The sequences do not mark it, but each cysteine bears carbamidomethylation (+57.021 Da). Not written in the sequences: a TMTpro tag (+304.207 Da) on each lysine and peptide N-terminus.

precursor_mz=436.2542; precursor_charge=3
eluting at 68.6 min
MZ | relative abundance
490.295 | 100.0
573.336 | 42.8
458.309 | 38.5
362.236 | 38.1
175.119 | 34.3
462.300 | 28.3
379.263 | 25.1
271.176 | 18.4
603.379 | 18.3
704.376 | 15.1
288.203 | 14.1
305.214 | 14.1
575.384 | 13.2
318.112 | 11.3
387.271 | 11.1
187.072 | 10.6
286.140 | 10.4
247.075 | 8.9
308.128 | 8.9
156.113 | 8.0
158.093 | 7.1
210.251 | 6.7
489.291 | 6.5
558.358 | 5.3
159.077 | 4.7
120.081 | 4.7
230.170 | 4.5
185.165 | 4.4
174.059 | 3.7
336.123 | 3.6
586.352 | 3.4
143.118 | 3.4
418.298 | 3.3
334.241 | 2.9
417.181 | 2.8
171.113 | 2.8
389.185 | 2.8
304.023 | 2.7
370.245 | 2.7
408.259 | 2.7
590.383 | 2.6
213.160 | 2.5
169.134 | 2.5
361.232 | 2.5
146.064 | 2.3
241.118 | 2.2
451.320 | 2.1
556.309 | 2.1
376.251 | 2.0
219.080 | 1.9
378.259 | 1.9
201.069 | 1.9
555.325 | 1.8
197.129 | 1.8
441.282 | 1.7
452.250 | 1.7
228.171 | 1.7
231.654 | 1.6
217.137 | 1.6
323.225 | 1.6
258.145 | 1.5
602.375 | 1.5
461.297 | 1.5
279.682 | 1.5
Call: GQIMDAVIR
How sure: 99%
Alternatives: none in contention
Modified residues: only the fixed ones
Monoisotopic mass: 1305.7399 Da
Mass error: +0.6 ppm
Intensity explained: 79%
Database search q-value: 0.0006
Protein: Catechol O-methyltransferase (Comt, P22734)
Protein positions: 90-98
Organism: Rattus norvegicus
Precursor neutral mass: 1305.741 Da
Residues whose order the peaks leave open: none
Peak assignments:
143.118: internal AV-CO
158.093: y(1)-NH3
159.077: internal DA-CO
171.113: internal AV
175.119: y(1)
185.165: internal VI-CO
187.072: internal DA
213.160: internal VI
219.080: internal MD-CO
247.075: internal MD
271.176: y(2)-NH3
286.140: internal DAV
288.203: y(2)
305.214: whole tag
318.112: internal MDA
334.241: a(1)
362.236: b(1)
370.245: y(3)-NH3
387.271: y(3)
417.181: internal MDAV
441.282: y(4)-NH3
458.309: y(4)
462.300: a(2)
490.295: b(2)
555.325: y(5)-H2O
556.309: y(5)-NH3
573.336: y(5)
575.384: a(3)
586.352: b(3)-NH3
603.379: b(3)
704.376: y(6)

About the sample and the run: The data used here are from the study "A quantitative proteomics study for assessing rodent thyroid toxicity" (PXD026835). Sample origin: Rattus norvegicus. Tissue lysed in RIPA buffer with inhibitors; SP3 digestion with trypsin; TMTpro 16-plex labelling; two fractions; nano-LC (UltiMate 3000, NanoMate ESI) on Q Exactive HF, top-15 data-dependent acquisition. Conditions of this sample: strain: Wistar (RjHan:WI), male; material: liver; fraction: 1. Digestion protease: trypsin. MS2 spectra: HCD, acquired on Q Exactive HF.